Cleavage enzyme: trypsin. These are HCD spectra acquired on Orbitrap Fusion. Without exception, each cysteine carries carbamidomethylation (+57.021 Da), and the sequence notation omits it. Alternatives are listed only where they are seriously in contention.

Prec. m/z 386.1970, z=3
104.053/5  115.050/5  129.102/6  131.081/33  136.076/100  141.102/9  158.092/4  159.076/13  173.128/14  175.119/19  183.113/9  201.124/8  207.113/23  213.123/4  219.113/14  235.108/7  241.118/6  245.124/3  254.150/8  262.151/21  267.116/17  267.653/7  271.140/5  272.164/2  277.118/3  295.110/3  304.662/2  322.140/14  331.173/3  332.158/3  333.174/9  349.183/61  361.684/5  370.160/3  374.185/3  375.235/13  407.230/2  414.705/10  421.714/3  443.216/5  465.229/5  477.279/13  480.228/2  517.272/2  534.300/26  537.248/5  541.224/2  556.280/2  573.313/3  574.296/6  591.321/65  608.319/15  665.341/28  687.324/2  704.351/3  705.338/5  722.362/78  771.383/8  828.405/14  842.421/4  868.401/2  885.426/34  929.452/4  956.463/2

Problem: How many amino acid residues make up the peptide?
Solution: Number of residues: 9.

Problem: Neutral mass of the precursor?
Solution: By the relation M = (m/z − 1.00728) × 3, M is 1155.569 Da.

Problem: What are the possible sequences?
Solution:
1. ISAYMK[GG]SSR: 99%

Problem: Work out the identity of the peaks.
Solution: 104.05 M immonium | 131.08 int SA-CO | 136.08 Y immonium | 158.09 y1-NH3 | 159.08 int SA | 173.13 a2 | 175.12 y1 | 183.11 b2-H2O | 201.12 b2 | 207.11 int AY-CO | 235.11 int AY | 245.12 y2-NH3 | 254.15 b3-H2O | 262.15 y2 | 267.12 int YM-CO | 272.16 b3 | 295.11 int YM | 322.14 int SAY | 331.17 y3-H2O | 332.16 y3-NH3 | 349.18 y3 | 361.68 y5^2 | 374.19 int MK[GG] | 443.22 y6^2 | 537.25 int YMK[GG] | 573.31 y4-H2O | 574.30 y4-NH3 | 591.32 y4 | 704.35 y5-H2O | 705.34 y5-NH3 | 722.36 y5 | 868.40 y6-NH3 | 885.43 y6 | 956.46 y7

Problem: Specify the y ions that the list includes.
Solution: y1, y2, y3, y4, y5, y6 and y7.